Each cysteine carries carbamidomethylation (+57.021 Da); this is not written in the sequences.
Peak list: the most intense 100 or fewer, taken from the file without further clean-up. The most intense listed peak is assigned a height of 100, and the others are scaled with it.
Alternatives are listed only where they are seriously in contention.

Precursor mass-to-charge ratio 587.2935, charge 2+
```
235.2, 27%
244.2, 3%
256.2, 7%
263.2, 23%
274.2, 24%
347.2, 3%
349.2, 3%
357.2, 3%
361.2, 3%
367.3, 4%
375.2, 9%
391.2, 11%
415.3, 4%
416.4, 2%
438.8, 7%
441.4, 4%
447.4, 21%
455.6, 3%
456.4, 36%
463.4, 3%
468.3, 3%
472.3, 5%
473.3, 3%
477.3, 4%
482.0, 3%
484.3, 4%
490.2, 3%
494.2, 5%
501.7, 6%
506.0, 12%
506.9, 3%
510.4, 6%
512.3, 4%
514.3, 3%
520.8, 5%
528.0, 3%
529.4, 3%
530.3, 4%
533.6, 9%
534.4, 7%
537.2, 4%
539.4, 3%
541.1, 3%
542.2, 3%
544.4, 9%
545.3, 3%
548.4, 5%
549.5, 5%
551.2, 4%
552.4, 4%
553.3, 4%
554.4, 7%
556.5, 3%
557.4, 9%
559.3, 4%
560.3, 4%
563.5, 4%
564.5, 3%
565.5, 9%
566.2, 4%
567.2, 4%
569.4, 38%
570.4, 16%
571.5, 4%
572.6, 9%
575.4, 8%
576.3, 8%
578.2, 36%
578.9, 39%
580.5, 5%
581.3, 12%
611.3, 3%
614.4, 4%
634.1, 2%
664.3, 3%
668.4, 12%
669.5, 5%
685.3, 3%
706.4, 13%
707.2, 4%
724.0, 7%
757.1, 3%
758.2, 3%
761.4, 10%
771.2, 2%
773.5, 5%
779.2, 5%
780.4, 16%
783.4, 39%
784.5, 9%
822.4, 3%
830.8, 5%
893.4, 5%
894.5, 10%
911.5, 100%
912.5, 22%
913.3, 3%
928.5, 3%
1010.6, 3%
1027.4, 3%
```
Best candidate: YVQN[+0.9840]GTYTVK
Certainty: confident, 99%
PTMs: deamidation on N4
Elemental formula: C53H80N12O18
Taxon: Homo sapiens
Neutral mass: 1172.572 Da
Residues whose order the peaks leave open: G5-T6
Explained peaks: y8 = 911.5, y7 = 783.4, precursor-H2O²⁺ = 578.2, y8²⁺ = 456.4, a2 = 235.2, b2 = 263.2, y8 M+1 = 912.5, y8-H2O²⁺ = 447.4, y6 = 668.4, y9²⁺ = 506.0, b3 = 391.2, y8-NH3 = 894.5, y7 M+1 = 784.5, y4 = 510.4, y6 M+1 = 669.5, y3 = 347.2, b9 = 1027.4, b8 = 928.5, b6 = 664.3

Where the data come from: Sampled organism(s): Homo sapiens. Enzyme: trypsin. Acquired with CID fragmentation. The fragment scans are low resolution (about ±0.5 m/z).